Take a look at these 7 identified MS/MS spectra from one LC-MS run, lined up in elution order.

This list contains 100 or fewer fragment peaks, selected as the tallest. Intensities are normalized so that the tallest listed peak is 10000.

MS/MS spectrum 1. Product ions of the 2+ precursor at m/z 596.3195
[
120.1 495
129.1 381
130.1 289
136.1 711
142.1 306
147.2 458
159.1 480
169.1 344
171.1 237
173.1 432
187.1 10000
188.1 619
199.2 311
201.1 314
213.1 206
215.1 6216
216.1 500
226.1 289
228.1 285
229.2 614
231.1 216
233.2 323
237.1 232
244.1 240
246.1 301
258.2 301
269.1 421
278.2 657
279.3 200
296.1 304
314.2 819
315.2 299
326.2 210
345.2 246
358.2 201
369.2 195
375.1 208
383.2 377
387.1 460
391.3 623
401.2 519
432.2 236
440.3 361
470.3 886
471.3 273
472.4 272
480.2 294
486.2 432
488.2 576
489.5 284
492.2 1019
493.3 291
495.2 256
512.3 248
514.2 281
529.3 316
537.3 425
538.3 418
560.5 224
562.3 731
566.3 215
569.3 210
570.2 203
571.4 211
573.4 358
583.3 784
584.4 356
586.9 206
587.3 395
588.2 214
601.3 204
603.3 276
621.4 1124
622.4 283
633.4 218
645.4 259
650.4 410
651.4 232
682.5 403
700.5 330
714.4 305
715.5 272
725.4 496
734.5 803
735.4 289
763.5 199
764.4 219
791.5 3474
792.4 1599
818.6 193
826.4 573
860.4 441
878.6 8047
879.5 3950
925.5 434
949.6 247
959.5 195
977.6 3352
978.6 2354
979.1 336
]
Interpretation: DVVSGIETIMK (99%)
Modified residues: none; Calculated monoisotopic mass: 1190.6217 Da; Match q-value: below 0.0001; Neutral mass: 1190.624 Da
Peak labels: [(147.2, "y1+"), (278.2, "y2+"), (391.3, "y3+"), (492.2, "y4+"), (621.4, "y5+"), (734.5, "y6+"), (791.5, "y7+"), (878.6, "y8+"), (977.6, "y9+"), (215.1, "b2+"), (314.2, "b3+"), (401.2, "b4+"), (571.4, "b6+"), (603.3, "y5-H2O+"), (959.5, "y9-H2O+"), (296.1, "b3-H2O+"), (383.2, "b4-H2O+"), (440.3, "b5-H2O+"), (187.1, "a2+"), (493.3, "y4+ iso1"), (622.4, "y5+ iso1"), (735.4, "y6+ iso1"), (792.4, "y7+ iso1"), (879.5, "y8+ iso1"), (978.6, "y9+ iso1")]

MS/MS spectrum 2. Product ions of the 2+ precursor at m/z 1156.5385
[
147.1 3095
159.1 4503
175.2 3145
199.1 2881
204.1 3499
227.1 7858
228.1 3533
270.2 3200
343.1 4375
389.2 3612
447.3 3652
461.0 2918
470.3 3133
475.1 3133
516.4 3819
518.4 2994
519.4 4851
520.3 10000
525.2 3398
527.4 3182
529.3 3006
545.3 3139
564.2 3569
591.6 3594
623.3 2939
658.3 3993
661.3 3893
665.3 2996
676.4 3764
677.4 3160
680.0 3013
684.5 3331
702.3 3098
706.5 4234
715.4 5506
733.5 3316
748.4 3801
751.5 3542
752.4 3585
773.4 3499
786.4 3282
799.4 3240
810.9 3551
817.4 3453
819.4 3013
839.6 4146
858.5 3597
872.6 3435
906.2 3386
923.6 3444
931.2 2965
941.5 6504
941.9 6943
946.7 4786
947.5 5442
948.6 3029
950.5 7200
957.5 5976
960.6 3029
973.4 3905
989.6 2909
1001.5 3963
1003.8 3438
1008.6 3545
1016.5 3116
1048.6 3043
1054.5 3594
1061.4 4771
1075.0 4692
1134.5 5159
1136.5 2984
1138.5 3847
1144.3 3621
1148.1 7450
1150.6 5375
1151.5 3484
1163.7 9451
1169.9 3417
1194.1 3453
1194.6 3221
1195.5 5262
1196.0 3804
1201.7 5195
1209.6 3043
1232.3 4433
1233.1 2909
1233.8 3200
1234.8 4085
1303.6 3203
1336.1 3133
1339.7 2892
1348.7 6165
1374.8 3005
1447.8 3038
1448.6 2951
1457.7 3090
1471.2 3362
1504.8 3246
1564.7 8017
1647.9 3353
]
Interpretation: TDVDGFINEGDKVEFEVGEGR (90%)
Modified residues: none; Calculated monoisotopic mass: 2311.0604 Da; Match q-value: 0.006; Neutral mass: 2311.062 Da
Peak labels: [(175.2, "y1+"), (661.3, "y12++"), (1564.7, "y14+"), (839.6, "y15++"), (941.5, "y17++"), (748.4, "b7+"), (199.1, "b2-H2O+"), (973.4, "b9-H2O+"), (1048.6, "y19++ or b10+")]

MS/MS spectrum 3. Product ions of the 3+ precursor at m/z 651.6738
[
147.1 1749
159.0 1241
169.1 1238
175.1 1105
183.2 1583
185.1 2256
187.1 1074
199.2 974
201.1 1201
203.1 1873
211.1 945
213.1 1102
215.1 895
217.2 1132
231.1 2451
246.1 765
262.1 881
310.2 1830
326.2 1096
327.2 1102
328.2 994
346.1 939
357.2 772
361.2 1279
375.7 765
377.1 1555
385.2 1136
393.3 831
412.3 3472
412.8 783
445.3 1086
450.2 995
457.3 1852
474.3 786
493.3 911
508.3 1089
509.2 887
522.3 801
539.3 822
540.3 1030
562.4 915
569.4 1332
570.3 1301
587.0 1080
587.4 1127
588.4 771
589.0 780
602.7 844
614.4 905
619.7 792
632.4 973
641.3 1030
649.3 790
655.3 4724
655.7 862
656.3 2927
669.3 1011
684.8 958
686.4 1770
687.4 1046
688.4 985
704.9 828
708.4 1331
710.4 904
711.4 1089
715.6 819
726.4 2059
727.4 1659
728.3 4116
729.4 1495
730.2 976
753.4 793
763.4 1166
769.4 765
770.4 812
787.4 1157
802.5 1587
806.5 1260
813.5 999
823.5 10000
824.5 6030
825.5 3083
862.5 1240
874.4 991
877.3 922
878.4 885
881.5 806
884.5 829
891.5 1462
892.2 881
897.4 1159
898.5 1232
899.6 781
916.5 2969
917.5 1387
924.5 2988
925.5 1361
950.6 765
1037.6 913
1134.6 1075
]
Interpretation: FNDPIVTEITPAPTFYK (99%)
Modified residues: none; Calculated monoisotopic mass: 1951.9931 Da; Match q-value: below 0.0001; Neutral mass: 1952.000 Da
Peak labels: [(147.1, "y1+"), (310.2, "y2+"), (457.3, "y3+"), (655.3, "y5+"), (726.4, "y6+"), (823.5, "y7+"), (412.3, "y7++"), (924.5, "y8+"), (1037.6, "y9+"), (262.1, "b2+"), (377.1, "b3+"), (474.3, "b4+"), (587.4, "b5+"), (686.4, "b6+"), (787.4, "b7+"), (916.5, "b8+"), (614.4, "b11++"), (540.3, "y4-H2O+"), (708.4, "y6-H2O+"), (769.4, "b7-H2O+"), (770.4, "b7-NH3+"), (687.4, "b6+ iso1"), (824.5, "y7+ iso1"), (917.5, "b8+ iso1"), (925.5, "y8+ iso1")]

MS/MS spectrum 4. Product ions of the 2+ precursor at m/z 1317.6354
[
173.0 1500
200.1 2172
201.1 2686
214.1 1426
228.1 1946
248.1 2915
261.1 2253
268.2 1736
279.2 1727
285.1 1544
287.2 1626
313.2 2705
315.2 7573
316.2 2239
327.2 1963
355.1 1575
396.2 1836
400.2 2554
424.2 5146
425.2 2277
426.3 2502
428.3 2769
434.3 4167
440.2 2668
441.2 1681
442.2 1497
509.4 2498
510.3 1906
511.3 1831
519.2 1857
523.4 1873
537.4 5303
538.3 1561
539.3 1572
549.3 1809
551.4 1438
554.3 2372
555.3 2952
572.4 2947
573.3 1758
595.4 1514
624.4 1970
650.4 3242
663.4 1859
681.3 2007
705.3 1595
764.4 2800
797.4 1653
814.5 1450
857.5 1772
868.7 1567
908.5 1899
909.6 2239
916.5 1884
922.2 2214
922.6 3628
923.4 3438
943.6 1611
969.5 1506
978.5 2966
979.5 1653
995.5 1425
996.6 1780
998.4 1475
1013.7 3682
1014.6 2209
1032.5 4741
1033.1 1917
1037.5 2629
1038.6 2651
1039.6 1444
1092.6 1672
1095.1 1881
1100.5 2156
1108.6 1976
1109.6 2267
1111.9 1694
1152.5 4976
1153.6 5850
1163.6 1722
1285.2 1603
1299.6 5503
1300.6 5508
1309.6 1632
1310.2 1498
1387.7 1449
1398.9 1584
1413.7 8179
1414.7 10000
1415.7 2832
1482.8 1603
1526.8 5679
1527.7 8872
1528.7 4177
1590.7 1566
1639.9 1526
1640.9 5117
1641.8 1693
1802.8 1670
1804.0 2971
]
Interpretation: SLNIGSPYYIINFDDGTNTDSVTK (99%)
Modified residues: none; Calculated monoisotopic mass: 2633.2497 Da; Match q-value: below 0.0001; Neutral mass: 2633.256 Da
Peak labels: [(248.1, "y2+"), (434.3, "y4+"), (549.3, "y5+"), (650.4, "y6+"), (764.4, "y7+"), (922.6, "y9+"), (1037.5, "y10+"), (1152.5, "y11+"), (1299.6, "y12+"), (1413.7, "y13+"), (1526.8, "y14+"), (1639.9, "y15+"), (1802.8, "y16+"), (201.1, "b2+"), (315.2, "b3+"), (428.3, "b4+"), (572.4, "b6+"), (995.5, "b9+"), (1108.6, "b10+"), (1482.8, "b13+"), (554.3, "b6-H2O+"), (555.3, "b6-NH3+"), (814.5, "b8-H2O+"), (978.5, "b9-NH3+"), (287.2, "a3+"), (400.2, "a4+"), (979.5, "b9-NH3+ iso1"), (1300.6, "y12+ iso1")]

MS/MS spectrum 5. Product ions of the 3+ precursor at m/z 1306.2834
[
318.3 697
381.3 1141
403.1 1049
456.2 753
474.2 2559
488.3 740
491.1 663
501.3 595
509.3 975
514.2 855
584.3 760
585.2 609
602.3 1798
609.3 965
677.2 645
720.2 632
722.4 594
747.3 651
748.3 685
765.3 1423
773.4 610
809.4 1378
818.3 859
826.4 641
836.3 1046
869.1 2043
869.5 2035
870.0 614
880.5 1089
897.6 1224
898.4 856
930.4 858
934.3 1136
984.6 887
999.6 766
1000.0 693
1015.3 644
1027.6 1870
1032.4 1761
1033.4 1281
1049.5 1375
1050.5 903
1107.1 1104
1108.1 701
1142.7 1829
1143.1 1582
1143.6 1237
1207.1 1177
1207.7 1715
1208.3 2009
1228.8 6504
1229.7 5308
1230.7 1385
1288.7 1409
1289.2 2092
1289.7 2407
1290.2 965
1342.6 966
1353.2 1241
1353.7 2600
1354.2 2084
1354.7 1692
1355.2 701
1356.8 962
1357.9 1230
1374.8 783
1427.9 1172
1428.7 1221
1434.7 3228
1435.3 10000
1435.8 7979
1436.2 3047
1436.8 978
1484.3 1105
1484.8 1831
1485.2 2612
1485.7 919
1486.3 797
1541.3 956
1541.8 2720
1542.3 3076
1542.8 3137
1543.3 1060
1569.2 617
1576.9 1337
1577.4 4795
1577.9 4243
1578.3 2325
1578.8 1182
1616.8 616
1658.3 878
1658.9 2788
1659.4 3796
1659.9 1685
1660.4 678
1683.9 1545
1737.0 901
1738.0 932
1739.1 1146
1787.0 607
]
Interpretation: GDDDAQYANVYEYEASEMEPLVAKPFSPENIAVVR (99%)
Modified residues: none; Calculated monoisotopic mass: 3915.8149 Da; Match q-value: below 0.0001; Neutral mass: 3915.828 Da
Peak labels: [(897.6, "y8+"), (984.6, "y9+"), (1228.8, "y11+"), (1356.8, "y12+"), (1427.9, "y13+"), (1737.0, "y16+"), (869.1, "y16++"), (1107.1, "y20++"), (1142.7, "y21++"), (1207.1, "y22++"), (1288.7, "y23++"), (1353.7, "y24++"), (1434.7, "y25++"), (1484.3, "y26++"), (1541.3, "y27++"), (1576.9, "y28++"), (1658.3, "y29++"), (403.1, "b4+"), (474.2, "b5+"), (602.3, "b6+"), (765.3, "b7+"), (836.3, "b8+"), (1049.5, "b10+"), (880.5, "y8-NH3+"), (456.2, "b5-H2O+"), (584.3, "b6-H2O+"), (747.3, "b7-H2O+"), (748.3, "b7-NH3+"), (818.3, "b8-H2O+"), (1032.4, "b10-NH3+"), (898.4, "y8+ iso1"), (1033.4, "b10-NH3+ iso1"), (1050.5, "b10+ iso1"), (1229.7, "y11+ iso1"), (1428.7, "y13+ iso1"), (1738.0, "y16+ iso1")]

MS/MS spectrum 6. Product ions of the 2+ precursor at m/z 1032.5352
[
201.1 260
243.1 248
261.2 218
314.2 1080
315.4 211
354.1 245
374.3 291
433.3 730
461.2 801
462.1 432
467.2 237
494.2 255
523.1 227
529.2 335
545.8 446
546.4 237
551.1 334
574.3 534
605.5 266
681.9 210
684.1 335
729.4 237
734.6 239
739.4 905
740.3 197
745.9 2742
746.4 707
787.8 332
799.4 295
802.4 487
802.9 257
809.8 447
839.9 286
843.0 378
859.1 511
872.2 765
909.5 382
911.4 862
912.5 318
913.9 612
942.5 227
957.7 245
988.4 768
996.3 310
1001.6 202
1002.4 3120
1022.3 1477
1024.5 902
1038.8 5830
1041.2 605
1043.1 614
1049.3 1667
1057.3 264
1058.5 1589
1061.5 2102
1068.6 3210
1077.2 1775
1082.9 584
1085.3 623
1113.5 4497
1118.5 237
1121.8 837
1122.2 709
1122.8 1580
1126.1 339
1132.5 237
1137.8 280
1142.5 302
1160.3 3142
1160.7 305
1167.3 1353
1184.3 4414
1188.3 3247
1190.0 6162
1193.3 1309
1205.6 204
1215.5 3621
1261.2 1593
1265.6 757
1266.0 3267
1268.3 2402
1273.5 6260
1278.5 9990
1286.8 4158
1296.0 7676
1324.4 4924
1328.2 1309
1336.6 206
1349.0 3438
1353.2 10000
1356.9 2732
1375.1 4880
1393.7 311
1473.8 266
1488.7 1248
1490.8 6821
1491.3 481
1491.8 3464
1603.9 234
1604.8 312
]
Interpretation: AELFLPGAQIIGDAMTFNR (90%)
Modified residues: none; Calculated monoisotopic mass: 2063.0510 Da; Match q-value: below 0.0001; Neutral mass: 2063.056 Da
Peak labels: [(739.4, "y6+"), (911.4, "y8+"), (1024.5, "y9+"), (1137.8, "y10+"), (1265.6, "y11+"), (1336.6, "y12+"), (1393.7, "y13+"), (1490.8, "y14+"), (745.9, "y14++"), (1603.9, "y15+"), (802.4, "y15++"), (201.1, "b2+"), (314.2, "b3+"), (461.2, "b4+"), (574.3, "b5+"), (799.4, "b8+"), (1473.8, "y14-NH3+"), (909.5, "b9-H2O+"), (433.3, "a4+"), (546.4, "a5+"), (740.3, "y6+ iso1"), (912.5, "y8+ iso1")]

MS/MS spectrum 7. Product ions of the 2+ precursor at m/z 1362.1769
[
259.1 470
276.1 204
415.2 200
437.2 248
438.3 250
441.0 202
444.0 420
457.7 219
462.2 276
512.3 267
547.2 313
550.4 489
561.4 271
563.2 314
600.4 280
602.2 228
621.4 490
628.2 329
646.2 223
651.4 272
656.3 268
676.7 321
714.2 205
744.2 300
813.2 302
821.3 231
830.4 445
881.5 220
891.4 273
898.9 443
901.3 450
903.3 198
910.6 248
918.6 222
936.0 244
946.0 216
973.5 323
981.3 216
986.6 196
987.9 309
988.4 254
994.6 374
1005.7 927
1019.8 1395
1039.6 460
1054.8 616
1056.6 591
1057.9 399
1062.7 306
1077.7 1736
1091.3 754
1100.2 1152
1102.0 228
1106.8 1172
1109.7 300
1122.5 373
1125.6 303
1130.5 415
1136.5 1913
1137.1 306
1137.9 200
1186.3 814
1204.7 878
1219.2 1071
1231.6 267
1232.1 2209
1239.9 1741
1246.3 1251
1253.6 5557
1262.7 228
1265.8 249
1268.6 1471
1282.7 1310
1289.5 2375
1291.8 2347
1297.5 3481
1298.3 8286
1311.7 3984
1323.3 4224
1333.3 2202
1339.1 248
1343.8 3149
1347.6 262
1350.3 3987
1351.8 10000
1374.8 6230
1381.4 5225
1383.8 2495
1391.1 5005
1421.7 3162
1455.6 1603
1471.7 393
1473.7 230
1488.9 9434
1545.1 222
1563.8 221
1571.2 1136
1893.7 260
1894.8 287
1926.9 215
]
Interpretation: VSENMIGVGNGSDQILDLFLANMASK (90%)
Modified residues: none; Calculated monoisotopic mass: 2722.3306 Da; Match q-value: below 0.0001; Neutral mass: 2722.339 Da
Peak labels: [(550.4, "y5+"), (621.4, "y6+"), (881.5, "y8+"), (994.6, "y9+"), (1109.7, "y10+"), (561.4, "b5+"), (830.4, "b8+"), (656.3, "b6-H2O+"), (714.2, "b7-NH3+"), (646.2, "a6+"), (973.5, "a10+"), (1473.7, "a15+"), (1204.7, "y23++ or y11-H2O+")]

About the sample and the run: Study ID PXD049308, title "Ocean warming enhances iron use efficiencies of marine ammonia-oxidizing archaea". This sample is of Nitrosopumilus maritimus SCM1 origin. Recorded for this sample: strain: SCM1; material: whole cells; medium: trace metal clean medium with 1 mM ammonia. For digestion, trypsin was used. The measurements were made on Orbitrap Fusion. MS2 resolution: low (0.5 m/z tolerance).